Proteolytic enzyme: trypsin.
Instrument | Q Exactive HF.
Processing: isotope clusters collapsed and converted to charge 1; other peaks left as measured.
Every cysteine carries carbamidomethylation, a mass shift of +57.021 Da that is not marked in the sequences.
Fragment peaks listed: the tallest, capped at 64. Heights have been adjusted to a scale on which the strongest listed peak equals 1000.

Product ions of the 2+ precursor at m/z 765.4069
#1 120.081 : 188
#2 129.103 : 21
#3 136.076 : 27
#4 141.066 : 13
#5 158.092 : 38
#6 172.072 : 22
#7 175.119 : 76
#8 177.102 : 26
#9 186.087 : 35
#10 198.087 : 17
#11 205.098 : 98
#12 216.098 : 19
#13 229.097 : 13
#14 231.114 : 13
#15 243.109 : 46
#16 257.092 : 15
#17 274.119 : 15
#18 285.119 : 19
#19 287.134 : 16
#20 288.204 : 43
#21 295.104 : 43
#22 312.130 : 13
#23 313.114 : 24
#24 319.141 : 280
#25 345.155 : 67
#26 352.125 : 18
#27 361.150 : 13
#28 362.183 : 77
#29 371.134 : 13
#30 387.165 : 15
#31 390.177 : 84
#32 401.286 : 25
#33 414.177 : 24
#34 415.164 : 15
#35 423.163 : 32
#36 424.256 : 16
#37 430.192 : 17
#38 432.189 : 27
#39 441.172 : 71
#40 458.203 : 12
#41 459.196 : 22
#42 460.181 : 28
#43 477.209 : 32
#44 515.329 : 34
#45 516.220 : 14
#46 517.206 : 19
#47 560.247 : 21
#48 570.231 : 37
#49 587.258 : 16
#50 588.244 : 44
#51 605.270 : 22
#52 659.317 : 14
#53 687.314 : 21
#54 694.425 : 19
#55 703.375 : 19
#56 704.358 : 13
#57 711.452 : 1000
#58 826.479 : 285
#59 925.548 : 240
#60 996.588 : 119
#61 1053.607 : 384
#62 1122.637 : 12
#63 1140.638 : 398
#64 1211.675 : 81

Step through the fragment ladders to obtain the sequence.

A neutral mass of 1528.799 Da follows from the precursor at m/z 765.4069 with charge 2+.

Take water plus a proton (19.018) as the start and read the y series from the C-terminus:
y1 175.119: +156.101 = R
y2 288.204: +113.085 = L/I
y3 401.286: +113.082 = L/I
y4 515.329: +114.043 = N
y6 711.452: +196.123 = a gap consistent with P + V
y7 826.479: +115.027 = D
y8 925.548: +99.069 = V
y9 996.588: +71.040 = A
y10 1053.607: +57.019 = G
y11 1140.638: +87.031 = S
y12 1211.675: +71.037 = A
Between the last y ion and the whole peptide (MH+): 318.13 = an open gap

The b series is read from the N-terminus and starts from a proton (1.007):
b2 205.098: +204.091 = a gap consistent with F + G
b3 319.141: +114.043 = N
b4 390.177: +71.036 = A
b5 477.209: +87.032 = S
b 605.270: +128.061 = a gap consistent with Q, or A + G

What the steps support is <gap 204.091>NASGAVD<gap 196.123>NLLR; they leave the rest open. I and L are not distinguished.

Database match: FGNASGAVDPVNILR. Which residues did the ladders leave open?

FG weighs 204.090, for the gap of 204.091.
PV weighs 196.121, for the gap of 196.123.
Calculated mass 1528.800 Da; observed 1528.799 Da.

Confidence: 0.99
Annotated peaks: 120.081 is Imm-F | 158.092 is y1-NH3 | 172.072 is internal GN | 175.119 is y1 | 177.102 is a2 | 186.087 is internal NA | 198.087 is internal ASG-H2O | 205.098 is b2 | 216.098 is internal ASG | 243.109 is internal GNA | 287.134 is internal ASGA | 288.204 is y2 | 319.141 is b3 | 362.183 is a4 | 390.177 is b4 | 401.286 is y3 | 424.256 is internal PVNI | 459.196 is b5-H2O | 460.181 is b5-NH3 | 477.209 is b5 | 515.329 is y4 | 516.220 is b6-H2O | 517.206 is b6-NH3 | 587.258 is b7-H2O | 588.244 is b7-NH3 | 605.270 is b7 | 687.314 is b8-NH3 | 694.425 is y6-NH3 | 711.452 is y6 | 826.479 is y7 | 925.548 is y8 | 996.588 is y9 | 1053.607 is y10 | 1122.637 is y11-H2O | 1140.638 is y11 | 1211.675 is y12